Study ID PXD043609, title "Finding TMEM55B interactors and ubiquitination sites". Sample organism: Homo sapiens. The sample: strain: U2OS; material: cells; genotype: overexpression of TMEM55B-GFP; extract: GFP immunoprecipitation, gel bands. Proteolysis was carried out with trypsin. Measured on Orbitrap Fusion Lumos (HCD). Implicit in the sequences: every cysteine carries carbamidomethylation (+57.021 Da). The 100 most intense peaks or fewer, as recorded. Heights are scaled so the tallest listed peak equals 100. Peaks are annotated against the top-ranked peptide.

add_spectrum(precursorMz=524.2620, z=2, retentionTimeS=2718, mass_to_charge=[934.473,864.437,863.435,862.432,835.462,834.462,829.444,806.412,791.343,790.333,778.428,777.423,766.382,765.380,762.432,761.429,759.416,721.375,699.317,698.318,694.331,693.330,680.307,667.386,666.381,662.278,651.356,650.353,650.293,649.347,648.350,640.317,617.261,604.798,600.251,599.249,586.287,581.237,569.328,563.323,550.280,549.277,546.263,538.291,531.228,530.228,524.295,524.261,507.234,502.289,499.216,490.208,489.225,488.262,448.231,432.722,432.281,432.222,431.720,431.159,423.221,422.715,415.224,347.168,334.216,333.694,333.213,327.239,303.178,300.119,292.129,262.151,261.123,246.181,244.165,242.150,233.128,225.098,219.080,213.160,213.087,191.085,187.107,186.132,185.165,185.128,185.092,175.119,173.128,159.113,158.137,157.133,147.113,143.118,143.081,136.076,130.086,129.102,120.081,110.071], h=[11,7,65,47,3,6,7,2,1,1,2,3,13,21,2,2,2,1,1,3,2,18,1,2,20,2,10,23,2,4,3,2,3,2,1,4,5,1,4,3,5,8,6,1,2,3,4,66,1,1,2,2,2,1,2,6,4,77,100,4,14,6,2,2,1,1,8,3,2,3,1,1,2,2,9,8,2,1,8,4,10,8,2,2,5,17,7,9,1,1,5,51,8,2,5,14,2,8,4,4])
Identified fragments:
147.113,y1 +K
244.165,y2 +P
569.328,y5 +PLD
666.381,y6 +P
333.694,y6 2+
829.444,y7 +Y
415.224,y7 2+
219.080,b2 +SM
129.102,y1-H2O
130.086,y1-NH3
191.085,a2
524.261,precursor 2+
136.076,imm Y
667.386,y6 iso1
Suggested sequence: SMYPPLDPK
Reliability: 0.90
Formula: C48H74N10O14S | Explained intensity: 19% | Backbone bonds with an ion: 5 of 8 | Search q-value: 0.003 | Neutral mass: 1046.509 Da